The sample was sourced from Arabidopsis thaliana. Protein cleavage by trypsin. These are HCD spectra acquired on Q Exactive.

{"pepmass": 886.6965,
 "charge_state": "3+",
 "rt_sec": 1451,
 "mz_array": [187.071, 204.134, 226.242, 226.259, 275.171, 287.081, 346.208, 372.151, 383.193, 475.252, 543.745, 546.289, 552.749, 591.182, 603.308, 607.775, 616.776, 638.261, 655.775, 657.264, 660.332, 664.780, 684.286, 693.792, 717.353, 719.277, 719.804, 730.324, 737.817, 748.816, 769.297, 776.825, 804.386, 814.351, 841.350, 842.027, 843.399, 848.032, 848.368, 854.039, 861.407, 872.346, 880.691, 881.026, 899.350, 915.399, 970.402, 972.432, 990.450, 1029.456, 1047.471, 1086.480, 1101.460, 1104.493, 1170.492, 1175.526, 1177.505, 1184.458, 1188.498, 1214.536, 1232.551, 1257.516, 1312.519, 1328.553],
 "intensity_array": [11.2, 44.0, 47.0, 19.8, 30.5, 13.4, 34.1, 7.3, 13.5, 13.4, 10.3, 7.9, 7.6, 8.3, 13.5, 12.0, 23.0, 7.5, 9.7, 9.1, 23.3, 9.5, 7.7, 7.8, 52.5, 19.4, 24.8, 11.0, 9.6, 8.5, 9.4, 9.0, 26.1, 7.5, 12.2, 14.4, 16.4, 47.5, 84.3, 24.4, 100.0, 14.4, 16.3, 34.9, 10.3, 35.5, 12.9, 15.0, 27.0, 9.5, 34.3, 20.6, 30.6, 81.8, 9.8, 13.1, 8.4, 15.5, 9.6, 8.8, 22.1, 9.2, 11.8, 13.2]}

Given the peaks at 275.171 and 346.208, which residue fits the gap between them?
Difference 71.037, in line with alanine (A) (residue mass 71.037).

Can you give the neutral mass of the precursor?
2657.068 Da; that is (m/z − 1.00728) times 3.

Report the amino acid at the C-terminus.
Lysine, K.

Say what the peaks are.
  204.134 y2
  275.171 y3
  346.208 y4
  475.252 y5
  546.289 y6
  603.308 y7
  660.332 y8
  717.353 y9
  804.386 y10
  861.407 y11
  990.450 y12
  1047.471 y13
  1104.493 y14
  552.749 y14 2+
  1175.526 y15
  1232.551 y16
  616.776 y16 2+
  872.346 y21 2+
  970.402 y23 2+
  1177.505 y27 2+
  1257.516 y28 2+
  591.182 b6
  719.277 b7
  915.399 b9
  1101.460 b11
  1188.498 b12
  843.399 y11-H2O
  1029.456 y13-H2O
  1086.480 y14-H2O
  543.745 y14-H2O 2+
  1214.536 y16-H2O
  607.775 y16-H2O 2+
  730.324 y19-H3PO4 2+
  287.081 b3-H2O
  1170.492 b12-H2O
  1328.553 b14-H3PO4
  664.780 b14-H3PO4 2+
  854.039 precursor-H3PO4 3+
  880.691 precursor-H2O 3+
  881.026 precursor-NH3 3+
  187.071 internal-GE
  383.193 internal-PVGE

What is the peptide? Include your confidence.
* GSC[Carbamidomethyl]GNDKPVGESS[Phospho]AGAGGEGSGGGAEAAGK (prob. 0.85)
* GSC[Carbamidomethyl]GNDKPVGES[Phospho]SAGAGGEGSGGGAEAAGK (prob. 0.15)
The doubt is over which residue is modified.